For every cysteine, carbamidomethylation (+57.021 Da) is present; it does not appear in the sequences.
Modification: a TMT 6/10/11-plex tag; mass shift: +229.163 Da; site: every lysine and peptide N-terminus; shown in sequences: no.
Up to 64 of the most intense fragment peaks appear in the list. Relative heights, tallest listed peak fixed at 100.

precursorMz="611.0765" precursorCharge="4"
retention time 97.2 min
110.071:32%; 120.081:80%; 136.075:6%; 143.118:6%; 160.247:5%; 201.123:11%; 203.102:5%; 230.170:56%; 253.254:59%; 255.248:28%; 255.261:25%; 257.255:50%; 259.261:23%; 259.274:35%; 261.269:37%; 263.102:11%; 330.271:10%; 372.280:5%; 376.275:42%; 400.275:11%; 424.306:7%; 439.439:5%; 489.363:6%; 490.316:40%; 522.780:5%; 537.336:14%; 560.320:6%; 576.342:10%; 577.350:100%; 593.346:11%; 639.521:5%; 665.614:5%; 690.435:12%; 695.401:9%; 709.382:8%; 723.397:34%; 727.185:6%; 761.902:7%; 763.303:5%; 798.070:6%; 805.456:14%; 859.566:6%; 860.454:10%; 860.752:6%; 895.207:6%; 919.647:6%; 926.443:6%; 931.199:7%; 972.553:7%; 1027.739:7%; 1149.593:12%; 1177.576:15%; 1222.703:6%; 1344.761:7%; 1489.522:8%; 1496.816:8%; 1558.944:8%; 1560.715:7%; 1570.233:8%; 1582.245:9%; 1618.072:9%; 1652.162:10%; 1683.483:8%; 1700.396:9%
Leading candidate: GIHGEHTESVGGVFDISNK
Reliability: confident
Theoretical neutral mass: 2440.2752 Da
Precursor error: +0.7 ppm
Explained intensity: 49%
Taxon: Mytilus galloprovincialis
Neutral mass: 2440.277 Da
Assignments:
m/z 577.35: y3
m/z 120.08: imm F
m/z 230.17: intact tag
m/z 376.28: y1
m/z 490.32: y2
m/z 723.40: b5
m/z 110.07: imm H
m/z 1177.58: b9
m/z 537.34: b3
m/z 805.46: y5
m/z 690.44: y4
m/z 400.28: b2
m/z 263.10: int. FD
m/z 201.12: int. IS
m/z 860.45: b6
m/z 576.34: b4-H2O
m/z 695.40: a5
m/z 560.32: y3-NH3
m/z 372.28: a2

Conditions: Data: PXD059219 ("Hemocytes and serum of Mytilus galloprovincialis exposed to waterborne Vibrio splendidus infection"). The sample under study is from Mytilus galloprovincialis. The peptides result from digestion with trypsin. Recorded on LTQ Orbitrap Elite.